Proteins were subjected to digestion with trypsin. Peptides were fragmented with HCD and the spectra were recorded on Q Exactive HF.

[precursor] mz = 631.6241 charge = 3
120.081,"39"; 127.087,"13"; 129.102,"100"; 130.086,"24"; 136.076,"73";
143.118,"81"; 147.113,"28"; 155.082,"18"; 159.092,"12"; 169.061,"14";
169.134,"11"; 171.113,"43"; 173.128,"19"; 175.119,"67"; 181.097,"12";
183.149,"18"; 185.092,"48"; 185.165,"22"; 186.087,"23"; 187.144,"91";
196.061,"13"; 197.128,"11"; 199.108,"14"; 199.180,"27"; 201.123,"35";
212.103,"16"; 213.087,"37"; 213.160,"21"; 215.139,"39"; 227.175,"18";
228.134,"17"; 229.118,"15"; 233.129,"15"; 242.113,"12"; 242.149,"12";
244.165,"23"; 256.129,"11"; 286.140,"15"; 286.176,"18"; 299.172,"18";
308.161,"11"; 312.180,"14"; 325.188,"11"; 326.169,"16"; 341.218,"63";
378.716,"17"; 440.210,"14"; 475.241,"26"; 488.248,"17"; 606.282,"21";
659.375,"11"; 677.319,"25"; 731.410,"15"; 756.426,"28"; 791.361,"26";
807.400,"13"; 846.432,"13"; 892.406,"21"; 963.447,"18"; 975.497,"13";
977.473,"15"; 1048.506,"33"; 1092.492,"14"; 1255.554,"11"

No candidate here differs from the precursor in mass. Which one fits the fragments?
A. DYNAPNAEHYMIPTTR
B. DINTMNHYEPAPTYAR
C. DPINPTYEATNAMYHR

Answer: C
A count of matched b and y ions gives 1 for A, 2 for B and 13 for C.

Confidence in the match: 0.99
Labelled peaks: 136.08 immonium Y, 175.12 y1, 185.09 a2, 213.09 b2, 308.16 b3-H2O, 312.18 y2, 325.19 PIN internal, 326.17 b3, 440.21 b4, 475.24 y3, 606.28 y4, 677.32 y5, 791.36 y6, 892.41 y7, 963.45 y8, 1092.49 y9, 1255.55 y10